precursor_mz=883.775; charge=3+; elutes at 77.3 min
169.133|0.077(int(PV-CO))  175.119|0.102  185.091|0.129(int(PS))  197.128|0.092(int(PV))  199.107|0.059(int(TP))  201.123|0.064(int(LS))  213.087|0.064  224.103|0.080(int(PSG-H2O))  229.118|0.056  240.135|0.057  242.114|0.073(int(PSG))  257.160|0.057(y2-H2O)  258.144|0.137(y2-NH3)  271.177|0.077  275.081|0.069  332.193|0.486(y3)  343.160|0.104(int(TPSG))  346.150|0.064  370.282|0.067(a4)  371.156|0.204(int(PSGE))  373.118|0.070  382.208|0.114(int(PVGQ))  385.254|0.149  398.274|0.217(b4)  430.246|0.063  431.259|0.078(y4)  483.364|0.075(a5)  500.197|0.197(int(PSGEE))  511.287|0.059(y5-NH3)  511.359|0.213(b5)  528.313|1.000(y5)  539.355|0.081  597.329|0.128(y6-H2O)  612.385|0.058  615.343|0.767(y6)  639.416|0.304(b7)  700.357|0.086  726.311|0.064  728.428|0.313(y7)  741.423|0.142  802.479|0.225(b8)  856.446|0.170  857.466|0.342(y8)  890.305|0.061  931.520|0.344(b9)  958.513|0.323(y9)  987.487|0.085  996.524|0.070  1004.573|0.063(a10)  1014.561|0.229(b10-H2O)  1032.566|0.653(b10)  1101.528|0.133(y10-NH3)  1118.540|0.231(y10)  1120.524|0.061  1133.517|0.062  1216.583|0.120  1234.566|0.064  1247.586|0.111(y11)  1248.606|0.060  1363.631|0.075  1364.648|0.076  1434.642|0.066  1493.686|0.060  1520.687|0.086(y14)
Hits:
#1 KGLVIGAYETPSGEEC[Carbamidomethyl]TELSPVGQK 0.99
Matched intensity: 78% | Cleavages seen: 16 of 24 | From protein: Cytosol aminopeptidase (g.23098, A0A1B6G7K8) | Precursor neutral mass: 2648.303 Da | Termini: one end was not made by the enzyme | Stretches of unproven order: K1-V4, G6-A7, S12-E14, G23-K25

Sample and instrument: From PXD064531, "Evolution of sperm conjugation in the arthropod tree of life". Spermatostyles microdissected from seminal vesicles, sperm removed, solubilised in Laemmli buffer, separated by SDS-PAGE into 4 slices, in-gel trypsin digestion; nanoLC C18 90 min gradient on Orbitrap Fusion Lumos, data-dependent top-20 CID MS/MS. Recorded for this sample: organism: Cuerna striata; material: spermatostyles (pooled from several males); extract: SDS-PAGE gel slice, in-gel tryptic digest; fraction: gel slice 4. Proteins were digested with trypsin. What were the spectra measured on? Orbitrap Fusion Lumos.